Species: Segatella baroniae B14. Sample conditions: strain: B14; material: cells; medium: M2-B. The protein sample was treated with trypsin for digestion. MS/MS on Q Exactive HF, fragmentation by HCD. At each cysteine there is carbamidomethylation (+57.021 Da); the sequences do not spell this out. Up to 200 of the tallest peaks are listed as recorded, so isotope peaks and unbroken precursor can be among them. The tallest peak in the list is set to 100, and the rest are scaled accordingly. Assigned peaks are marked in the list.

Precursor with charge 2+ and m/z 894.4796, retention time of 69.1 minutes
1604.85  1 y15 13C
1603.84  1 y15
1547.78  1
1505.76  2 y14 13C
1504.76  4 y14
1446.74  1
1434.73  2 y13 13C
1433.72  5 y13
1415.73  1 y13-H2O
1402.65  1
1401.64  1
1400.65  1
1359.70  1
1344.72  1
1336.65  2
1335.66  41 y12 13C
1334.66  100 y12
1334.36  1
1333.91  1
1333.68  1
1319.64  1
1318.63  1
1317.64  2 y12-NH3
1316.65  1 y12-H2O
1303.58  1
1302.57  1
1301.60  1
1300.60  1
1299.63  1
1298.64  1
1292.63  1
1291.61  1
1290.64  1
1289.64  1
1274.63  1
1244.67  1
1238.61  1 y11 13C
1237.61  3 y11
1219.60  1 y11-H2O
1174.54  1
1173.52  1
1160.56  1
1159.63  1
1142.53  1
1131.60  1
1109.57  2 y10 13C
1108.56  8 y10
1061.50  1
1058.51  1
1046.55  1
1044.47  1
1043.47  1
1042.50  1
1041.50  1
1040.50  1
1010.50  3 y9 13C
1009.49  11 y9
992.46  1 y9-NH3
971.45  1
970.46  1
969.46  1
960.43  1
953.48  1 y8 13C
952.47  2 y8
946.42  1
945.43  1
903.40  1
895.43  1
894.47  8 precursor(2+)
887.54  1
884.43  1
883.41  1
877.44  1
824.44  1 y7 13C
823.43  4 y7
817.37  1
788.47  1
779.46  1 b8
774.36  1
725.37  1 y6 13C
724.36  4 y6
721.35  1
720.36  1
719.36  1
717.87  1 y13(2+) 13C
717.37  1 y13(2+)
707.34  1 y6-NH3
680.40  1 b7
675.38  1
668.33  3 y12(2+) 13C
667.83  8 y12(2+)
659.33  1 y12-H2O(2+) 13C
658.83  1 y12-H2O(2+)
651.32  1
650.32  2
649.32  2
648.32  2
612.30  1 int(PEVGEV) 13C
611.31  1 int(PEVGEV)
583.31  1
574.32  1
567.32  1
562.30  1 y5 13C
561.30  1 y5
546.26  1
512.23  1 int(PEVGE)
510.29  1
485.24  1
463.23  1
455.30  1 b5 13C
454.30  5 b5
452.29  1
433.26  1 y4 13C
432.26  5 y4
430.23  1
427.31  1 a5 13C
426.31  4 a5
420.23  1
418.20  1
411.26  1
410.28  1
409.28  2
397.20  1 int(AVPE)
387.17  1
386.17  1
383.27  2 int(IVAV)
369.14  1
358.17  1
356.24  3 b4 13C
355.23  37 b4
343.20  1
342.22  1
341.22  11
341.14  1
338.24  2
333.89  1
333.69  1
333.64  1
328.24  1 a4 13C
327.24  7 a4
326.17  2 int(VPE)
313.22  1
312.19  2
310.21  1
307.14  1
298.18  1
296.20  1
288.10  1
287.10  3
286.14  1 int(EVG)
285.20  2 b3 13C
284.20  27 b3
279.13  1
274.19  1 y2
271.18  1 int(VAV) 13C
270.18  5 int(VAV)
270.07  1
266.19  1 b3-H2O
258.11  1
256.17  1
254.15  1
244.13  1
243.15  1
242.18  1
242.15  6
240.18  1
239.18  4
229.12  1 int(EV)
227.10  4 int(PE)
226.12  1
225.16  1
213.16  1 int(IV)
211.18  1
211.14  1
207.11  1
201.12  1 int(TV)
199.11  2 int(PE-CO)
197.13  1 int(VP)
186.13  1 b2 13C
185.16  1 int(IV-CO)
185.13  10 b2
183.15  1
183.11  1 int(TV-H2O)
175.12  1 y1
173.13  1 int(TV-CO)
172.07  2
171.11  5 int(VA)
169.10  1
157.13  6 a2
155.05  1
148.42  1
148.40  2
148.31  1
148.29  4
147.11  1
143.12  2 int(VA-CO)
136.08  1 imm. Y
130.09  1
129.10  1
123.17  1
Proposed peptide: AIVAVPEVGEVYEGTVR - 0.99
Modifications: none; Molecular formula: C80H130N20O26; Theoretical neutral mass: 1786.9465 Da; Precursor error: -1.0 ppm; Matched intensity: 78%; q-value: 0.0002; Observed mass: 1786.945 Da
Probably co-isolated: LQTSDIDEVILVGGSSR (2+), giving 242.15 b2, 343.20 b3, 430.23 b4, 463.23 y5, 788.47 y8, 1131.60 y11, 1359.70 y13, 1446.74 y14, 1547.78 y15